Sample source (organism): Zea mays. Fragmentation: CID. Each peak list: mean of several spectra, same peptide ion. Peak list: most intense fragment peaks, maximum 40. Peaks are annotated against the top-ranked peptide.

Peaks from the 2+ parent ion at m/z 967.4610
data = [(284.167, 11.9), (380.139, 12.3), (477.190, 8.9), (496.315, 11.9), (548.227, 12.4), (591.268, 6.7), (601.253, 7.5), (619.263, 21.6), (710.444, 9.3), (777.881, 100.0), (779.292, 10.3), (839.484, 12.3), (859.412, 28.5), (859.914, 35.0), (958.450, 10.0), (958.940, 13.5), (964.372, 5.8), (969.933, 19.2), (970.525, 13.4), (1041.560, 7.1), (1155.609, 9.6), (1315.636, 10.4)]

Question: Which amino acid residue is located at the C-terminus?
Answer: Lysine (K).

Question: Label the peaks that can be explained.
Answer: y2 284.17 | y4 496.32 | y6 710.44 | y7 839.48 | y8 970.53 | y9 1041.56 | y10 1155.61 | y11 1315.64 | y14^2 777.88 | y15^2 859.41 | b3 380.14 | b4 477.19 | b5 548.23 | b6 619.26 | b7 779.29 | b9 964.37 | b6-18 601.25 | a6 591.27 | prec-18^2 958.45 | prec-17^2 958.94 | y15^2+i 859.91

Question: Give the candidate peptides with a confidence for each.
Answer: TDYPAAC[Carbamidomethyl]NAMETLLVHK - 0.99